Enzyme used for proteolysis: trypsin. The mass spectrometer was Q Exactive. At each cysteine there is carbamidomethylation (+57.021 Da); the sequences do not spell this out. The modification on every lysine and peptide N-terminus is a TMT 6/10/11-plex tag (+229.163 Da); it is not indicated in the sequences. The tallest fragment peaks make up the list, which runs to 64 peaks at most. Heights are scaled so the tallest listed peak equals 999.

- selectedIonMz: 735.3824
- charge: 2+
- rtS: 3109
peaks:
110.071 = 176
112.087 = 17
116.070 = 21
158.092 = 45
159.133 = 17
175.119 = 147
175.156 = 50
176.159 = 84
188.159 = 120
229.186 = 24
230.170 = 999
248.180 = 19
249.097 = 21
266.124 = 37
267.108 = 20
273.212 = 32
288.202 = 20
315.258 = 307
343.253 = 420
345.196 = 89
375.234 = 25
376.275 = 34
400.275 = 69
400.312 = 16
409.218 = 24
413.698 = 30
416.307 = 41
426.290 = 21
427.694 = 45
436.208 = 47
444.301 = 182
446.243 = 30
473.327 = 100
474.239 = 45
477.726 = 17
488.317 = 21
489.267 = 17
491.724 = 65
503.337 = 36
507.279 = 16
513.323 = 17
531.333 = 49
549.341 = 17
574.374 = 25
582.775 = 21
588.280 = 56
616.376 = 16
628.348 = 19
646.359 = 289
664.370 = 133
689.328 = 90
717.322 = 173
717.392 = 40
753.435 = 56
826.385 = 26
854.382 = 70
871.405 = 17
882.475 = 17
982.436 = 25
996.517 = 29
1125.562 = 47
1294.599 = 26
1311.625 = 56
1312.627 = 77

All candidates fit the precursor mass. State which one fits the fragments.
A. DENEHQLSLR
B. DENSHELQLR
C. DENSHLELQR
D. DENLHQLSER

The peptide is DENEHQLSLR (A). Series b and y, matched ions: 17 for A, 8 for B, 7 for C and 7 for D.

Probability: 0.99
Fragment matches: immonium H at 110.071, immonium R-NH3 at 112.087, y1-NH3 at 158.092, y1 at 175.119, tag ion at 230.170, y2 at 288.202, b1 at 345.196, y3 at 375.234, b5^2 at 427.694, a2 at 446.243, b2 at 474.239, y4 at 488.317, b6^2 at 491.724, b8-H2O^2 at 582.775, b3 at 588.280, y5 at 616.376, a4 at 689.328, b4 at 717.322, y6 at 753.435, a5 at 826.385, b5 at 854.382, y7 at 882.475, b6 at 982.436, y8 at 996.517, y9 at 1125.562